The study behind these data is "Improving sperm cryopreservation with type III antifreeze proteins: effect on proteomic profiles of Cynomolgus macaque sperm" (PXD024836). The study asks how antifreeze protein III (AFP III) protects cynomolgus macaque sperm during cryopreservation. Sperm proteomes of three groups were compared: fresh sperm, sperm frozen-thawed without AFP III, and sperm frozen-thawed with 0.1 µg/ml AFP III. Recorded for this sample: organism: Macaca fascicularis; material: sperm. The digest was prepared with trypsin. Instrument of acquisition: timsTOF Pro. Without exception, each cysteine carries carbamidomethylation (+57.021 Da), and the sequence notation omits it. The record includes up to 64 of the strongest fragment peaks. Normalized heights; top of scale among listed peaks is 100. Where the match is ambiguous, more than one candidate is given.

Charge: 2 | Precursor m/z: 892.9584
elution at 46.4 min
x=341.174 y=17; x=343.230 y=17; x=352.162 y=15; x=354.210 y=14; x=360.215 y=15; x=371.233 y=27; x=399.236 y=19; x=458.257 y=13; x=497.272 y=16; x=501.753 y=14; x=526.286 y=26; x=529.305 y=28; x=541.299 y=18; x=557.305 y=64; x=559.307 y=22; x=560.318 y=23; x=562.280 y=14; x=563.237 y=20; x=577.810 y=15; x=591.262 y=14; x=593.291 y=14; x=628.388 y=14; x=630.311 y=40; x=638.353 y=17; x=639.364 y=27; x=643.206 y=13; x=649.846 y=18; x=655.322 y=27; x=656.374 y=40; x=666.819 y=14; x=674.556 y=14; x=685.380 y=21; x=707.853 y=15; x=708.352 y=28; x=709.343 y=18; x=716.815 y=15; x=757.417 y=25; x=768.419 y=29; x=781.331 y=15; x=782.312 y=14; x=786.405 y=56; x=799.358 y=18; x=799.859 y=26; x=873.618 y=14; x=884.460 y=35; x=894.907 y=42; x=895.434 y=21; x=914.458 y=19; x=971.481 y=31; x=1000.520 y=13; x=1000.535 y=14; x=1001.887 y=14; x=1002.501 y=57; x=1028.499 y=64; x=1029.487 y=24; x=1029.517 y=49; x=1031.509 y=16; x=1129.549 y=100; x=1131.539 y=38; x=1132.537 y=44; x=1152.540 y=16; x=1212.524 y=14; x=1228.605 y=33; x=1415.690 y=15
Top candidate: LGSLWVTGGQGVSGDPVR
Reliability: very likely
Formula: C78H125N23O25 | Share of listed intensity explained: 40% | Cleavages seen: 8 of 17 | Residues whose order the peaks leave open: L1-L4, G11-V12, S13-R18
Fragment assignments: y_6 630.311 | y_8 786.405 | y_9 914.458 | y_10 971.481 | y_11 1028.499 | y_12 1129.549 | y_13 1228.605 | y_14²⁺ 707.853 | b_4 371.233 | b_5 557.305 | b_6 656.374 | b_7 757.417 | y_3-NH3 354.210 | b_6-H2O 638.353 | a_4 343.230 | a_5 529.305 | precursor-NH3²⁺ 884.460 | int LWV 399.236